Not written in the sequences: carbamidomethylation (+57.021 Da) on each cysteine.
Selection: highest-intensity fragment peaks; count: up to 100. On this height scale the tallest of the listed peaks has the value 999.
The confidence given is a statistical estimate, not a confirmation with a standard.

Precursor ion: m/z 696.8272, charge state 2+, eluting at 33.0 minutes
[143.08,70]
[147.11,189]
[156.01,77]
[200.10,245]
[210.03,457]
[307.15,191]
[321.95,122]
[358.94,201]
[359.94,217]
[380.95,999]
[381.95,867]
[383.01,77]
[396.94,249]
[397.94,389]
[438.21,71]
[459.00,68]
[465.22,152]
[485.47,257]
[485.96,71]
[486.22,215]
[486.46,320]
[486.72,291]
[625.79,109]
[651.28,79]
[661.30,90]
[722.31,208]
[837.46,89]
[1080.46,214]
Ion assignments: [(147.11, "y1"), (307.15, "y2"), (465.22, "y4"), (651.28, "y6"), (722.31, "y7"), (1080.46, "y10"), (625.79, "y12^2"), (661.30, "y13^2"), (143.08, "b2"), (200.10, "b3")]
Sequence: AAGLDDKAADASCK
Reliability: high, 99%
Monoisotopic mass: 1391.6351 Da
Bond coverage: 9 of 13
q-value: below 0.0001

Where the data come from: Digestion of the proteins employed trypsin. Acquired on Q Exactive.